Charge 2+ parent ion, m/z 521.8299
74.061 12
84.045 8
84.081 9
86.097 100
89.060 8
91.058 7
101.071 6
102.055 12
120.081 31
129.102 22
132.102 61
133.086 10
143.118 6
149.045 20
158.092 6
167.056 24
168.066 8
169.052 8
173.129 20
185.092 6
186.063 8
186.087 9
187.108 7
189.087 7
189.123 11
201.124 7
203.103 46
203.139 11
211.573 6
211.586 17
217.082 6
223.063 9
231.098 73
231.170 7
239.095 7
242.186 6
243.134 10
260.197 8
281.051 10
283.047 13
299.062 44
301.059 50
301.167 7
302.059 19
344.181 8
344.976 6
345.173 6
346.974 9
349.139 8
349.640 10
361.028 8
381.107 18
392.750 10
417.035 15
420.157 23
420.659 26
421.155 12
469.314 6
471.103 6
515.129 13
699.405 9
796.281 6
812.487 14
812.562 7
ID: TEILKNLVL - 95%
PTMs: none
Chemical formula: C48H87N11O14
Precursor mass error: +1.8 ppm
Cleavages seen: 5 of 8
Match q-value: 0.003
From protein: NEDD8-activating enzyme E1 regulatory subunit (NAE1, Q13564)
Position in protein: 43-51
Residues whose order the peaks leave open: T1-E2, L4-N6
Fragment ions:
- immonium L/I, 86.10
- b2+, 231.10
- y1+, 132.10
- a2+, 203.10
- b7+, 812.49
- a1+, 74.06
- immonium E, 102.06
- b6+, 699.41
- immonium K-NH3, 84.08
- b3+, 344.18
- immonium E-H2O, 84.05
- y7+, 812.56
- y2+, 231.17
- int. ILKN, 469.31

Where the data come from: Sample: Homo sapiens. Experimental condition: strain: HAP1; material: cultured cells; extract: HLA class I immunopeptides (W6/32 immunoprecipitation). Digestion enzyme: none used. Instrument: Q Exactive HF, HCD.